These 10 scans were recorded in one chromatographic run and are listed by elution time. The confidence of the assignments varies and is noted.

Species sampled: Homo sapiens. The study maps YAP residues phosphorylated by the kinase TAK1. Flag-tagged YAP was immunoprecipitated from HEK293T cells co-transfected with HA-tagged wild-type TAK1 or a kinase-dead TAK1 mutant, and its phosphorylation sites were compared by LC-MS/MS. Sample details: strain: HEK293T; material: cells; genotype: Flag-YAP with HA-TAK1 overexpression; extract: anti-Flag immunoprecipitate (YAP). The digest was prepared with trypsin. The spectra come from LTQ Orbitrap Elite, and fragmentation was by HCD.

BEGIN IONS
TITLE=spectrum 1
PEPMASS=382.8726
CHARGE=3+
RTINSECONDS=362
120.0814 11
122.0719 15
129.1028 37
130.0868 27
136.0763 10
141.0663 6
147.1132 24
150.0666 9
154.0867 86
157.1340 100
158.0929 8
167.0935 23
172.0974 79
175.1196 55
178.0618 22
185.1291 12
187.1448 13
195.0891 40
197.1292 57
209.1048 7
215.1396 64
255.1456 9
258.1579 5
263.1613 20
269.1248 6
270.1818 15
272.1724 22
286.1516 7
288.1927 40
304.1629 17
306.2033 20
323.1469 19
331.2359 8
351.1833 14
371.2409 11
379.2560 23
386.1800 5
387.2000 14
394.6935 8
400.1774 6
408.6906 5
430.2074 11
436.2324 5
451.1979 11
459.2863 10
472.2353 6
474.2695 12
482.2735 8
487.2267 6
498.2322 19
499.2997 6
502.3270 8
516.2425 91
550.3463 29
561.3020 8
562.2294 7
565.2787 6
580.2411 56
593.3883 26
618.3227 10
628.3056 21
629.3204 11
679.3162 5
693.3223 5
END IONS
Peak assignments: 147.1132: y1 | 331.2359: y3 | 195.0891: b2 | 323.1469: b3 | 436.2324: b4 | 565.2787: b5 | 679.3162: b6 | 408.6906: b7++ | 129.1028: y1-H2O | 130.0868: y1-NH3 | 400.1774: b7-NH3++ | 167.0935: a2
Potential peptides: {"GHQLENHALK": "good"}
Modified residues: none | Matched intensity: 15% | Protein: Insulin-like growth factor 2 mRNA-binding protein 1 (IGF2BP1, Q9NZI8) | Protein positions: 141-150 | Protein's organism: Homo sapiens | Observed mass: 1145.596 Da | Order not fixed by the main ion series: G1-H2, A8-L9

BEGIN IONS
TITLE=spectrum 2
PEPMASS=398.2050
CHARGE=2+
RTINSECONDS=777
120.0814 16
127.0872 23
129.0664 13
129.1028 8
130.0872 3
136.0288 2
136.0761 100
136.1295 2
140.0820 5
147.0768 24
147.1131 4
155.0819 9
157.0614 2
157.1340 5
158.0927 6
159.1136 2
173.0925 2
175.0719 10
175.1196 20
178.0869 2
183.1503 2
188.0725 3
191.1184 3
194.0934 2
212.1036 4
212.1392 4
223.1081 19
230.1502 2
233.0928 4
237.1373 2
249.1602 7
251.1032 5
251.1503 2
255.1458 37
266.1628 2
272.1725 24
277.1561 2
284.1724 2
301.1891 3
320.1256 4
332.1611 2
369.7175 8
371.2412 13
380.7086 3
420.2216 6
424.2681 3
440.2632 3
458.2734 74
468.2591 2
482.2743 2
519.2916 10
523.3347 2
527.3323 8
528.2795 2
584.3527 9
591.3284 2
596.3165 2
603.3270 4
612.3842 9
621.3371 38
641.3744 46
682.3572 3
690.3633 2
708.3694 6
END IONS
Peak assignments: 175.1196: y1 | 272.1725: y2 | 371.2412: y3 | 458.2734: y4 | 621.3371: y5 | 708.3694: y6 | 175.0719: b2 | 158.0927: y1-NH3 | 255.1458: y2-NH3 | 440.2632: y4-H2O | 603.3270: y5-H2O | 690.3633: y6-H2O | 157.0614: b2-H2O | 320.1256: b3-H2O | 147.0768: a2 | 223.1081: int. SY-CO | 233.0928: int. SY-H2O | 251.1032: int. SY | 136.0761: imm Y
Potential peptides: {"SSYSVPR": "firm"}
Modified residues: none | Matched intensity: 61% | Protein: Transcriptional coactivator YAP1 (YAP1, P46937) | Protein positions: 405-411 | Protein's organism: Homo sapiens | Observed mass: 794.395 Da | Order not fixed by the main ion series: none

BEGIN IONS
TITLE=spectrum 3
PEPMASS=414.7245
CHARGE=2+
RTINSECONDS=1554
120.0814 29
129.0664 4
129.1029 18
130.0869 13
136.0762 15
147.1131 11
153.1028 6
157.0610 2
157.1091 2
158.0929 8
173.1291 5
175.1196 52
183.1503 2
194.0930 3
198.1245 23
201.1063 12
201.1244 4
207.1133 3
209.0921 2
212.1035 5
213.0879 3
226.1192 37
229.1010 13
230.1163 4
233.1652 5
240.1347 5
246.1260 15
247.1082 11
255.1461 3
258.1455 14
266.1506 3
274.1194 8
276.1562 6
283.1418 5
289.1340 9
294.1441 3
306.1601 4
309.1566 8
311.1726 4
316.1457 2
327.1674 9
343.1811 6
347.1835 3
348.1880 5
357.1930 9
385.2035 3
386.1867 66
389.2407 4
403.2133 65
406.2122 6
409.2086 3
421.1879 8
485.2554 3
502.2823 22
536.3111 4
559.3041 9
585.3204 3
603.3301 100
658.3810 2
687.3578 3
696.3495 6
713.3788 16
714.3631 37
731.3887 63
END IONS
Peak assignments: 175.1196: y1 | 306.1601: y2 | 403.2133: y3 | 502.2823: y4 | 603.3301: y5 | 731.3887: y6 | 226.1192: b2 | 327.1674: b3 | 157.1091: y1-H2O | 158.0929: y1-NH3 | 289.1340: y2-NH3 | 385.2035: y3-H2O | 386.1867: y3-NH3 | 485.2554: y4-NH3 | 585.3204: y5-H2O | 713.3788: y6-H2O | 714.3631: y6-NH3 | 357.1930: y6-H2O++ | 209.0921: b2-NH3 | 309.1566: b3-H2O | 409.2086: b4-NH3 | 198.1245: a2 | 406.2122: parent-NH3++ | 173.1291: int. TV-CO | 201.1063: int. PM-CO | 201.1244: int. TV | 212.1035: int. QT-H2O | 229.1010: int. PM | 230.1163: int. QT
Potential peptides: {"PQTVPMR": "firm"}
Modified residues: none | Matched intensity: 71% | Protein: Transcriptional coactivator YAP1 (YAP1, P46937) | Protein positions: 81-87 | Protein's organism: Homo sapiens | Observed mass: 827.434 Da | Order not fixed by the main ion series: none

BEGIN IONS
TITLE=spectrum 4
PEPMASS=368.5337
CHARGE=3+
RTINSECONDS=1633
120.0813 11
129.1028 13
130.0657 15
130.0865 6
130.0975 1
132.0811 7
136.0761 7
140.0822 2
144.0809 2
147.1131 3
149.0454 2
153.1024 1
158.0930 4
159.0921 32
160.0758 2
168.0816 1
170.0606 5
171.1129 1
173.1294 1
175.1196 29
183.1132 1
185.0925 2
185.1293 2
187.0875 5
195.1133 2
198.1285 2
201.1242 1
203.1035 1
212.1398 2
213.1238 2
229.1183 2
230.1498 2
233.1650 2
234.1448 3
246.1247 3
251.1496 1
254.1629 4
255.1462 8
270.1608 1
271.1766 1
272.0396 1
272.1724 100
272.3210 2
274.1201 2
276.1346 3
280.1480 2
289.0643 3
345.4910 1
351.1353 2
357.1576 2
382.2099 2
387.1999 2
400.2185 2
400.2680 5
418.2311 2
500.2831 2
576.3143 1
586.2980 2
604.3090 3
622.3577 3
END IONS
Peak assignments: 175.1196: y1 | 272.1724: y2 | 387.1999: y3 | 500.2831: y4 | 230.1498: b2 | 418.2311: b4 | 604.3090: b5 | 158.0930: y1-NH3 | 254.1629: y2-H2O | 255.1462: y2-NH3 | 212.1398: b2-H2O | 213.1238: b2-NH3 | 400.2185: b4-H2O | 586.2980: b5-H2O | 576.3143: a5 | 185.0925: int. TT-H2O | 201.1242: int. LD-CO | 203.1035: int. TT | 229.1183: int. LD | 246.1247: int. SW-CO | 274.1201: int. SW | 159.0921: imm W
Potential peptides: {"KTTSWLDPR": "firm"}
Modified residues: none | Matched intensity: 62% | Observed mass: 1102.579 Da | Order not fixed by the main ion series: K1-T2, T3-S4

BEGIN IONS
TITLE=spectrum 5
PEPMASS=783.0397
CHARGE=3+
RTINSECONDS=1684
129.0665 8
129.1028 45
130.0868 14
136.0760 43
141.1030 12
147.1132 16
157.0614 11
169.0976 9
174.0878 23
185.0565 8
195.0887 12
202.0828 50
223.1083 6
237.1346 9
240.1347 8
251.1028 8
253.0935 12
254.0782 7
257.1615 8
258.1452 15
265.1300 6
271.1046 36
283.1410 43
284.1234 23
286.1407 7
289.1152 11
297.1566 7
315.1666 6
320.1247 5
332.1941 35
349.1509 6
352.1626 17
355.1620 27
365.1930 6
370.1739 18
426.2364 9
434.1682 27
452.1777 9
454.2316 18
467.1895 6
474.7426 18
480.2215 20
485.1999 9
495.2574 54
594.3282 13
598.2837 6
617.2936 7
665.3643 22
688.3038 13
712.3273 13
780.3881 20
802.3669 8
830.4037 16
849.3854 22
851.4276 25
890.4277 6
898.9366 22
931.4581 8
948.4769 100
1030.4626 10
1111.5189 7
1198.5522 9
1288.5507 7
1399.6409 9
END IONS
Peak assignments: 147.1132: y1 | 332.1941: y3 | 495.2574: y4 | 594.3282: y5 | 665.3643: y6 | 780.3881: y7 | 851.4276: y8 | 948.4769: y9 | 474.7426: y9++ | 830.4037: y17++ | 898.9366: y18++ | 202.0828: b2 | 289.1152: b3 | 452.1777: b4 | 688.3038: b6 | 1030.4626: b10 | 129.1028: y1-H2O | 130.0868: y1-NH3 | 257.1615: y2-H2O | 258.1452: y2-NH3 | 315.1666: y3-NH3 | 931.4581: y9-NH3 | 890.4277: y18-NH3++ | 185.0565: b2-NH3 | 271.1046: b3-H2O | 434.1682: b4-H2O | 174.0878: a2 | 141.1030: int. PA-CO | 169.0976: int. PA | 195.0887: int. HG | 223.1083: int. SY-CO | 237.1346: int. VH | 251.1028: int. SY | 283.1410: int. N[-17.0265]GK | 284.1234: int. PAD | 286.1407: int. GLD | 349.1509: int. YGQ | 355.1620: int. PADA | 365.1930: int. HGGL | 370.1739: int. SN[-17.0265]GK | 454.2316: int. PADAV | 617.2936: int. PADAVY | 136.0760: imm Y
Potential peptides: {"NSSYVHGGLDSN[-17.0265]GKPADAVYGQK": "fair"}
Observed mass: 2346.097 Da

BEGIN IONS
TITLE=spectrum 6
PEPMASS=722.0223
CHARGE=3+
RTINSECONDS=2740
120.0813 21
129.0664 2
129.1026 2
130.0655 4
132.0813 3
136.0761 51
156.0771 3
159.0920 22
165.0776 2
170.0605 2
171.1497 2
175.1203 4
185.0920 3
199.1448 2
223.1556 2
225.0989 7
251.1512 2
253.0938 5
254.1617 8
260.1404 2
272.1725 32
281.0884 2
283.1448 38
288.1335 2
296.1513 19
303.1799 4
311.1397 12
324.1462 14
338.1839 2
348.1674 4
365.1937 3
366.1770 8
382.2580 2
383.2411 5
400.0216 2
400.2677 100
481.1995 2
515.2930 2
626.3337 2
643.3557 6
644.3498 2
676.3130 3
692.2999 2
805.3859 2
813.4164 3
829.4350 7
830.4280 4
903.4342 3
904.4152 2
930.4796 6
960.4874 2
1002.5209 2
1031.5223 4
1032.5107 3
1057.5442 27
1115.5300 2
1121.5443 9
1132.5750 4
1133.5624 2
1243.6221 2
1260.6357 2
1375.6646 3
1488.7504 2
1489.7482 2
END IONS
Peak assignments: 400.2677: y3 | 515.2930: y4 | 643.3557: y5 | 829.4350: y6 | 930.4796: y7 | 1031.5223: y8 | 1132.5750: y9 | 1260.6357: y10 | 1375.6646: y11 | 1488.7504: y12 | 813.4164: y13++ | 311.1397: b2 | 676.3130: b5 | 904.4152: b7 | 129.1026: y1-H2O | 382.2580: y3-H2O | 383.2411: y3-NH3 | 626.3337: y5-NH3 | 1243.6221: y10-NH3 | 1115.5300: b9-H2O | 283.1448: a2 | 223.1556: int. HI-CO | 225.0989: int. N[+0.9840]H-CO | 251.1512: int. HI | 253.0938: int. N[+0.9840]H | 254.1617: int. PR | 260.1404: int. TW-CO | 288.1335: int. TW | 366.1770: int. LN[+0.9840]H | 120.0813: imm F | 136.0761: imm Y | 159.0920: imm W | 1489.7482: y12 iso1
Potential peptides: {"YFLN[+0.9840]HIDQTTTWQDPRK": "good"}
Modified residues: deamidation on N4 | Matched intensity: 67% | Protein: Transcriptional coactivator YAP1 (YAP1, P46937) | Protein positions: 188-204 | Protein's organism: Homo sapiens | Observed mass: 2163.045 Da | Order not fixed by the main ion series: Y1-F2, L3-N4, P15-K17

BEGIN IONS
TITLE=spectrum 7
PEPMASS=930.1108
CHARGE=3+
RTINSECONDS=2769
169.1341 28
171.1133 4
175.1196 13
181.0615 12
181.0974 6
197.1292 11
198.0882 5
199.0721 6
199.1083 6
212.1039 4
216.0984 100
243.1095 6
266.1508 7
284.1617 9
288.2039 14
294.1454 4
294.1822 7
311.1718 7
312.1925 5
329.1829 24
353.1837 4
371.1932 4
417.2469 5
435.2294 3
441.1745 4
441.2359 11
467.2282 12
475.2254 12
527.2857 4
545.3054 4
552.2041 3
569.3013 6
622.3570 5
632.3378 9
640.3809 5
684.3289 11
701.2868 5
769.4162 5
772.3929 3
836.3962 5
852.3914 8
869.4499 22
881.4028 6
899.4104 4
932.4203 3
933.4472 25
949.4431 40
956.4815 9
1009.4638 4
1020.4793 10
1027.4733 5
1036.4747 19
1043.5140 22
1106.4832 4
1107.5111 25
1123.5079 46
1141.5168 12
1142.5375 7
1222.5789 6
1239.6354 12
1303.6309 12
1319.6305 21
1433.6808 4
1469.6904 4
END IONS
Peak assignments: 175.1196: y1 | 288.2039: y2 | 417.2469: y3 | 545.3054: y4 | 632.3378: y5 | 852.3914: y7 | 949.4431: y8 | 475.2254: y8++ | 1036.4747: y9 | 1123.5079: y10 | 1222.5789: y11 | 1319.6305: y12 | 1433.6808: y13 | 216.0984: b2 | 329.1829: b3 | 527.2857: b5 | 769.4162: b7 | 1469.6904: b14 | 932.4203: y8-NH3 | 1106.4832: y10-NH3 | 198.0882: b2-H2O | 199.0721: b2-NH3 | 311.1718: b3-H2O | 622.3570: b6-H2O | 169.1341: int. PV-CO | 171.1133: int. PT-CO | 181.0974: int. PT-H2O | 197.1292: int. PV | 199.1083: int. PT | 212.1039: int. NP | 243.1095: int. QN | 266.1508: int. PVS-H2O | 284.1617: int. PVS | 294.1822: int. LPT-H2O | 312.1925: int. LPT | 353.1837: int. LEQ-H2O | 371.1932: int. LEQ | 441.2359: int. PTLE
Potential peptides: {"SQLPTLEQDGGTQNPVSSPGM[+31.9898]SQELR": "good"}
Modified residues: dioxidation on M21 | Matched intensity: 66% | Protein: Transcriptional coactivator YAP1 (YAP1, P46937) | Protein positions: 350-375 | Protein's organism: Homo sapiens | Observed mass: 2787.311 Da | Order not fixed by the main ion series: S1-Q2, P4-T5, L6-E7, Q8-Q13, G20-M21

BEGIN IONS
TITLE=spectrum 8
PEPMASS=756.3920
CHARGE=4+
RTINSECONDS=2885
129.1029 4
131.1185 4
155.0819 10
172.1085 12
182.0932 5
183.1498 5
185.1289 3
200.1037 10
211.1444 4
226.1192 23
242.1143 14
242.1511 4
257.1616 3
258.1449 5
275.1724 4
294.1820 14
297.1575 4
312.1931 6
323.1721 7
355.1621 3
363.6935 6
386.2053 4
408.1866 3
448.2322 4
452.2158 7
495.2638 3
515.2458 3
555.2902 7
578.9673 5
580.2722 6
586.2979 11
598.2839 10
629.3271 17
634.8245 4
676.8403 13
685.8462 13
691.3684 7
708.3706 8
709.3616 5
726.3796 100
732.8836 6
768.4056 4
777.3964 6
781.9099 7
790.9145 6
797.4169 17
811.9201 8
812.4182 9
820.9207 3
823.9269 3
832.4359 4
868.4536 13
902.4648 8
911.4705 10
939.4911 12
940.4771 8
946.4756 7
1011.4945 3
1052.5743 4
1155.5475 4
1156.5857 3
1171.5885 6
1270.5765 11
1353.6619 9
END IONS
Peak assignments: 275.1724: y2 | 629.3271: y5 | 726.3796: y6 | 363.6935: y6++ | 797.4169: y7 | 868.4536: y8 | 939.4911: y9 | 1052.5743: y10 | 200.1037: b2 | 297.1575: b3 | 685.8462: b13++ | 790.9145: b15++ | 129.1029: y1-H2O | 257.1616: y2-H2O | 258.1449: y2-NH3 | 386.2053: y3-H2O | 515.2458: y4-NH3 | 708.3706: y6-H2O | 182.0932: b2-H2O | 408.1866: b4-NH3 | 911.4705: b9-NH3 | 1353.6619: b13-NH3 | 676.8403: b13-H2O++ | 781.9099: b15-H2O++ | 832.4359: b16-H2O++ | 172.1085: a2 | 183.1498: int. PL-CO | 185.1289: int. LA | 211.1444: int. PL | 226.1192: int. PQ | 294.1820: int. PLT-H2O | 312.1931: int. PLT | 323.1721: int. PQP | 355.1621: int. QEP | 452.2158: int. PPQE | 580.2722: int. PPQEQ
Potential peptides: {"QAPQPAVHVQGQEPLTASMLAAAPPQEQK": "good"}
Modified residues: none | Matched intensity: 68% | Protein: Polyadenylate-binding protein 4 (PABPC4, Q13310) | Protein positions: 540-568 | Protein's organism: Homo sapiens | Observed mass: 3021.539 Da | Order not fixed by the main ion series: Q1-A2, Q4-E13, P14-L15, T16-M19, P25-E27, Q28-K29

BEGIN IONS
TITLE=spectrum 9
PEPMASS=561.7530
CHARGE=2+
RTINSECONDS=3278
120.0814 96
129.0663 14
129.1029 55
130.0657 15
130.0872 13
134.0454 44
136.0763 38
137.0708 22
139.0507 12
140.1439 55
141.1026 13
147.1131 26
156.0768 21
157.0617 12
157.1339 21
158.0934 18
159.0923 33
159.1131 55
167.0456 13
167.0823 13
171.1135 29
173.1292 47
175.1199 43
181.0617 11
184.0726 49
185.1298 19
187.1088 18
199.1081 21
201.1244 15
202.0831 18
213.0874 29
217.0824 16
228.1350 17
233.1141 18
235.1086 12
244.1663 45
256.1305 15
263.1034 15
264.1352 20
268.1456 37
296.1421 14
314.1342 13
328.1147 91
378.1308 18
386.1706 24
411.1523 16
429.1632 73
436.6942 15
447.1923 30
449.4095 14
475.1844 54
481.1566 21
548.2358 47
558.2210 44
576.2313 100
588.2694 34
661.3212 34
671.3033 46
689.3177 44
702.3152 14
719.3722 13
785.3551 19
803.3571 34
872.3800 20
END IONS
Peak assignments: 134.0454: y1 | 233.1141: y2 | 199.1081: b2 | 314.1342: b3 | 429.1632: b4 | 576.2313: b5 | 689.3177: b6 | 803.3571: b7 | 411.1523: b4-H2O | 558.2210: b5-H2O | 671.3033: b6-H2O | 785.3551: b7-H2O | 872.3800: b8-H2O | 171.1135: a2 | 548.2358: a5 | 661.3212: a6 | 328.1147: int. PDD | 378.1308: int. DDF | 475.1844: int. PDDF | 588.2694: int. PDDFL | 702.3152: int. PDDFLN | 120.0814: imm F
Potential peptides: {"TPDDFLNSVD": "firm"}
Modified residues: none | Matched intensity: 47% | Protein: Transcriptional coactivator YAP1 (YAP1, P46937) | Protein positions: 412-421 | Protein's organism: Homo sapiens | Observed mass: 1121.491 Da | Order not fixed by the main ion series: T1-P2

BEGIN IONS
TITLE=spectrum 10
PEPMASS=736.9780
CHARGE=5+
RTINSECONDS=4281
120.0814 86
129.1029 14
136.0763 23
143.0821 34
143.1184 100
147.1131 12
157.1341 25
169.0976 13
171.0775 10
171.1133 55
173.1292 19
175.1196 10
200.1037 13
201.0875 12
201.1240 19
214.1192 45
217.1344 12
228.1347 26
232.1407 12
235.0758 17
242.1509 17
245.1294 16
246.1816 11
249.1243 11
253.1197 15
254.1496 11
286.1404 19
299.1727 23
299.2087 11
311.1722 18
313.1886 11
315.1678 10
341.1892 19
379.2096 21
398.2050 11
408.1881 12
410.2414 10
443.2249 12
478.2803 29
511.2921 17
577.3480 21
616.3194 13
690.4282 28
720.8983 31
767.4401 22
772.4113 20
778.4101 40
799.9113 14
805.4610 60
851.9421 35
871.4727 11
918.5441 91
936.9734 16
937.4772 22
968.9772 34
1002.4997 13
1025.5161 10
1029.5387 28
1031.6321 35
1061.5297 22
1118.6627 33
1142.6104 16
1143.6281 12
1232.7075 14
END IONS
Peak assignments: 147.1131: y1 | 246.1816: y2 | 767.4401: y6 | 1029.5387: y8 | 1142.6104: y9 | 720.8983: y12++ | 778.4101: y13++ | 851.9421: y14++ | 968.9772: y16++ | 1025.5161: y17++ | 1002.4997: y26+++ | 171.1133: b2 | 228.1347: b3 | 129.1029: y1-H2O | 936.9734: y16-CH4SO++ | 311.1722: b4-H2O | 410.2414: b5-H2O | 511.2921: b6-H2O | 143.1184: a2 | 299.1727: int. AVQ | 313.1886: int. QAI | 120.0814: imm F | 937.4772: y16-CH4SO++ iso1
Potential peptides: {"GIGTVTFEQSIEAVQAISM[+15.9949]FN[+0.9840]GQLLFDRPMHVK": "good"}
Modified residues: oxidation on M19 and deamidation on N21 | Matched intensity: 43% | Protein: Heterogeneous nuclear ribonucleoprotein M (HNRNPM, P52272) | Protein positions: 245-277 | Protein's organism: Homo sapiens | Observed mass: 3679.854 Da | Order not fixed by the main ion series: G1-I2, T4-F7, E8-A16, S18-M19, G22-L24, F26-D27, R28-H31